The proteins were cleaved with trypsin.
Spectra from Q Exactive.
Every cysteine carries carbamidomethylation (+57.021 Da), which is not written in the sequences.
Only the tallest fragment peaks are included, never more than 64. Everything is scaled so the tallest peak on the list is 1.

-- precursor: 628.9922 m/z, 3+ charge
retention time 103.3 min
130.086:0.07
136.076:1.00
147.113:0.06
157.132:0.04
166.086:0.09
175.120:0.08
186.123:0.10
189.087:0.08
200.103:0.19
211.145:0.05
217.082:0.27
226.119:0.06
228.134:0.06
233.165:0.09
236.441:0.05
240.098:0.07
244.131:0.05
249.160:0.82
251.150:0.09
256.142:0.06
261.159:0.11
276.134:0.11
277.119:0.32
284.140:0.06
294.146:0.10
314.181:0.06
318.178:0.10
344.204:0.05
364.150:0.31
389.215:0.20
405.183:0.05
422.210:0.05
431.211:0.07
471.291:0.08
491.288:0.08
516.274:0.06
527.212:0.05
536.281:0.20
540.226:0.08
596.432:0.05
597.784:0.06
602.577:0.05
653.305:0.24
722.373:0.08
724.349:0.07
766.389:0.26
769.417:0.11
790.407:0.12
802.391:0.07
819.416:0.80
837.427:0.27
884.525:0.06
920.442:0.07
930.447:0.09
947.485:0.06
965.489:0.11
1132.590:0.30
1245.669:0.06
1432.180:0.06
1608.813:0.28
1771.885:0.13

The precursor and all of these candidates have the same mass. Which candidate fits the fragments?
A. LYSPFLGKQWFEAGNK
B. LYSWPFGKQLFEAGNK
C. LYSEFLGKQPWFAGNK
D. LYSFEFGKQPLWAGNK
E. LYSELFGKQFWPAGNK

Candidate C. Matched fragment ions of the b and y series: 6 for A, 6 for B, 12 for C, 7 for D and 9 for E.

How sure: firm, 99%
Peak labels: immonium Y (136.076), a2 (249.160), y7 (819.416), internal EF (277.119), internal SEF (364.150), y10 (1132.590), y14 (1608.813), internal SE (217.082), y5 (536.281), y4 (389.215), y15 (1771.885), internal FAG (276.134), y2 (261.159), y3 (318.178), internal GK (186.123), y8-NH3 (930.447), y6 (722.373), internal SE-CO (189.087), y1-NH3 (130.086), y7-NH3 (802.391), internal PWF (431.211), y11 (1245.669), y8 (947.485), internal QP (226.119), internal GKQ (314.181), internal PW (284.140), y1 (147.113), y2-NH3 (244.131), internal YSEF (527.212)